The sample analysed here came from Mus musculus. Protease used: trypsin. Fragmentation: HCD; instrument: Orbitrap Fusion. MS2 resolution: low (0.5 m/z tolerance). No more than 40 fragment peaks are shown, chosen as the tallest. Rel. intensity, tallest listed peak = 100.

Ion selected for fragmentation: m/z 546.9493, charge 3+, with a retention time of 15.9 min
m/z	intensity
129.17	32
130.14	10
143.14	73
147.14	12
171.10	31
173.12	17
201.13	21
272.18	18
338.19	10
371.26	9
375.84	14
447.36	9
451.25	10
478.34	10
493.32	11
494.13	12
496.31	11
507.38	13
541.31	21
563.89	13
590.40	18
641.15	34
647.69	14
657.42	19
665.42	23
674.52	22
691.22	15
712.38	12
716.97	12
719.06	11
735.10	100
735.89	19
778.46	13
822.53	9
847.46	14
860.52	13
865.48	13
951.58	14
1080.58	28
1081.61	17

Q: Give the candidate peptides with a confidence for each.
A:
#1 AVSTTVEEENKLYR 99%

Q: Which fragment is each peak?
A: 338.19: y2; 451.25: y3; 822.53: y6; 951.58: y7; 1080.58: y8; 590.40: y9++; 641.15: y10++; 691.22: y11++; 735.10: y12++; 171.10: b2; 143.14: a2; 1081.61: y8 isotope

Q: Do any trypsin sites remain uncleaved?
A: Cleavage did not occur after K11; the total is 1.

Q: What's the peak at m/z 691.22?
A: The signal at m/z 691.22 is annotated y11++: the last 11 residues (TTVEEENKLYR), charge 2+.